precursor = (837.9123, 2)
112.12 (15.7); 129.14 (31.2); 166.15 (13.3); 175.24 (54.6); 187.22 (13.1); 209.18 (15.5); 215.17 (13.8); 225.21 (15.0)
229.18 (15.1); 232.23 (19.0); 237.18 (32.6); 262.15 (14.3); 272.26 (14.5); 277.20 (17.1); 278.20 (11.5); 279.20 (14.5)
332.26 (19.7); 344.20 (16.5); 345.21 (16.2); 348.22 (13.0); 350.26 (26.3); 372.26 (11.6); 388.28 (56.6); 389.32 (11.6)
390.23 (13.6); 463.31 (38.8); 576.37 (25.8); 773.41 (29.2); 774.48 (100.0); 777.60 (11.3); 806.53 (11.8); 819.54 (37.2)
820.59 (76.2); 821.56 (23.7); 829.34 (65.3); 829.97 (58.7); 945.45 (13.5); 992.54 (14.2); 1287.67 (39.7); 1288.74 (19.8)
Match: RIAAGC(cam)GMQVQDVNR
Est. probability: 60%
Measured neutral mass: 1673.810 Da
Peak identities: 829.34 [p-H2O²⁺], 388.28 [y3], 175.24 [y1], 1287.67 [b12], 129.14 [a1], 1288.74 [b12+i], 272.26 [y2-NH3], 945.45 [b9], 389.32 [y3+i]

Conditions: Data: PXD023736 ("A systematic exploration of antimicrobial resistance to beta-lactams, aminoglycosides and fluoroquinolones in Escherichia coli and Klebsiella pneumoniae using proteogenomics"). Species sampled: Escherichia coli. Sample details: material: cell pellet; medium: Mueller-Hinton II broth; time: overnight culture. Proteins were proteolysed with trypsin. Setup: Orbitrap Fusion Lumos, HCD. Expect fragment mass errors of up to 0.5 m/z.